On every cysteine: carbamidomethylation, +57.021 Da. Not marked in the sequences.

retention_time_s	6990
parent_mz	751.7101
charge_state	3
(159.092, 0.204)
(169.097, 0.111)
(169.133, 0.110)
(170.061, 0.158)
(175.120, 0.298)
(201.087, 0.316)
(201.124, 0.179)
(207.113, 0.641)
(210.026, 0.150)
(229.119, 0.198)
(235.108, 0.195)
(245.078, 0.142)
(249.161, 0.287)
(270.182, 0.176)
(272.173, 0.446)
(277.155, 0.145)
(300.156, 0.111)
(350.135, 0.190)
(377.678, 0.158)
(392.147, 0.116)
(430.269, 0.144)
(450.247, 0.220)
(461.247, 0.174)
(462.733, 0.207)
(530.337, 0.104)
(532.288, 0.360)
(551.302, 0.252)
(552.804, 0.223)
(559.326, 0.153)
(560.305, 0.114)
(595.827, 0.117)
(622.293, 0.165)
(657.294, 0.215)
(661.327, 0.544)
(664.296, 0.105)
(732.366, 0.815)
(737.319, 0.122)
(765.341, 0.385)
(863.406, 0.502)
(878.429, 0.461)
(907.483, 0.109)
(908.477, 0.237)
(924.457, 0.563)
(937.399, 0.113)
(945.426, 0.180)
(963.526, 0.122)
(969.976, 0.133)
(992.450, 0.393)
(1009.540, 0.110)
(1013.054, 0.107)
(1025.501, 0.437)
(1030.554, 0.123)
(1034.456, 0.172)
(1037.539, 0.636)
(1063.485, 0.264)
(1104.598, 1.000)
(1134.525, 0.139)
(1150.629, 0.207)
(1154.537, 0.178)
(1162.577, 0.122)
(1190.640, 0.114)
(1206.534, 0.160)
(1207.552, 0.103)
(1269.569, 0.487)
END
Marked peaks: 175.120 (y1 +R) | 461.247 (y4 +NAT) | 532.288 (y5 +A) | 661.327 (y6 +E) | 732.366 (y7 +A) | 863.406 (y8 +M) | 992.450 (y9 +E) | 1063.485 (y10 +A) | 1134.525 (y11 +A) | 270.182 (b3 +IGV) | 530.337 (b5 +LF) | 1190.640 (b13) | 1030.554 (b11-H2O)
Top candidate: IGVLFSSSGVTAAAEMAEANATR [0.99]
PTMs: none
Precursor error: -1.0 ppm
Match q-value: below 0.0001
Observed mass: 2252.108 Da
Residues whose order the peaks leave open: I1-V3, L4-F5, S6-A12, N20-T22
Further peaks fit a co-eluting peptide: IYAEVVGYGLTGDAHHITAPAEDGDGAFR, charge 4, m/z 751.36; its peaks: 277.155 (b2) | 450.247 (y4) | 622.293 (y6) | 737.319 (y7) | 937.399 (y9) | 1034.456 (y10)

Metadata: The peptides result from digestion with trypsin. Recorded on Q Exactive.